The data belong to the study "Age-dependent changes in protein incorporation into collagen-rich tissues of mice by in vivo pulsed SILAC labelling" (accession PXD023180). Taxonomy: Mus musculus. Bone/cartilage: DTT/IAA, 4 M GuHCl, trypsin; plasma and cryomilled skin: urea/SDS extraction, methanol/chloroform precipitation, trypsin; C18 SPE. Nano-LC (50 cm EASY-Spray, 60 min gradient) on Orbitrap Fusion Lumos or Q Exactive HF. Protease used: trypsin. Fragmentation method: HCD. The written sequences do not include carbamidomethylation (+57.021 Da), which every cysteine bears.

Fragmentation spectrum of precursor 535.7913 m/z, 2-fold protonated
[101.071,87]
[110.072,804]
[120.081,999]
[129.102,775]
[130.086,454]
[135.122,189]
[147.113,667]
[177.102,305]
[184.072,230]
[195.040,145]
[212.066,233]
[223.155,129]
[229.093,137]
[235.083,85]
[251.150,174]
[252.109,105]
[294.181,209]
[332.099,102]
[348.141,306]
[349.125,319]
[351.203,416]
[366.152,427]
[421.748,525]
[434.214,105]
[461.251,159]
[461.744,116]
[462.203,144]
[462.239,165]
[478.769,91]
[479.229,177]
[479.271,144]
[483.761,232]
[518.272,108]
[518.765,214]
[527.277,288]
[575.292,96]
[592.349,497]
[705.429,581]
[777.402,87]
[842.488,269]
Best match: NNHLLQGFK
Conf.: 99%
Modified residues: none
Molecular formula: C48H75N15O13
Intensity explained: 80%
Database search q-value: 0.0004
Protein match: Alpha-2-HS-glycoprotein (Ahsg, P29699)
Species: Mus musculus
Precursor neutral mass: 1069.568 Da
Explained peaks:
147.113: y1
294.181: y2
351.203: y3
592.349: y5
705.429: y6
842.488: y7
421.748: y7^2+
478.769: y8^2+
229.093: b2
366.152: b3
777.402: b7
129.102: y1-H2O
130.086: y1-NH3
461.251: y4-H2O
462.239: y4-NH3
212.066: b2-NH3
348.141: b3-H2O
349.125: b3-NH3
575.292: b5-NH3
527.277: parent-NH3^2+
223.155: int HL-CO
251.150: int HL
252.109: int NH
101.071: imm. Q
110.072: imm. H
120.081: imm. F